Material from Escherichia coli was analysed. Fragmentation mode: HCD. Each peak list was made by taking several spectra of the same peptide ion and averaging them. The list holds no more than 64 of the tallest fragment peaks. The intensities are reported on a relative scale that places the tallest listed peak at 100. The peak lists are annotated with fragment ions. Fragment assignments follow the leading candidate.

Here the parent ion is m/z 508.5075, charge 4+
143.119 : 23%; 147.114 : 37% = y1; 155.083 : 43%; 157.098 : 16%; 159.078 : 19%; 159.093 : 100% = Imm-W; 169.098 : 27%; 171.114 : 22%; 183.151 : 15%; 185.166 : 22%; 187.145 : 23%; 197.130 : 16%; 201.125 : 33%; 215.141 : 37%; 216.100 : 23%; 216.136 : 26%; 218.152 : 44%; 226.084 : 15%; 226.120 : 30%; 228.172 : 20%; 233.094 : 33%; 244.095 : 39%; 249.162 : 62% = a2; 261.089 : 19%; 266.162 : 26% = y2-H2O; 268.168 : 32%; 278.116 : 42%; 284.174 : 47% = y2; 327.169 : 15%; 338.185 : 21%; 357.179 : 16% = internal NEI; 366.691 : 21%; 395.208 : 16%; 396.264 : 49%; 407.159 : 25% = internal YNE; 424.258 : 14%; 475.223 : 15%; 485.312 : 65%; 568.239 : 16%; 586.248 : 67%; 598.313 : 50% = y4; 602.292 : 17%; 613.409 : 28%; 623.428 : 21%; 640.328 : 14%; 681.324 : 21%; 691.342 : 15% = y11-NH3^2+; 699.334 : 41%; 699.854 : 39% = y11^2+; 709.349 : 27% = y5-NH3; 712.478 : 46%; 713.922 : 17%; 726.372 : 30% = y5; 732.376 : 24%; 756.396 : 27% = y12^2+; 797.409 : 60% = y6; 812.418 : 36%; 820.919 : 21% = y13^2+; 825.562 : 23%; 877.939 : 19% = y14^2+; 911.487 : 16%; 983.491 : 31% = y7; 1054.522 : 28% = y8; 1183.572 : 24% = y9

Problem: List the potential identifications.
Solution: IYNEISKEAWAQWQHK
Chance of being right: 99%

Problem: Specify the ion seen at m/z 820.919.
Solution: The peak at m/z 820.919 comes from y13^2+, that is, the last 13 residues (EISKEAWAQWQHK), charge 2+.

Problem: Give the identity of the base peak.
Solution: m/z 159.093 represents Imm-W, namely the immonium ion of tryptophan.

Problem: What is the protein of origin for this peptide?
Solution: Probable Fe(2+)-trafficking protein (yggX, P0A8P3), residues 30 to 45.

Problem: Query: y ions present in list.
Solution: y1, y2, y4, y5, y6, y7, y8, y9, y11, y12, y13 and y14.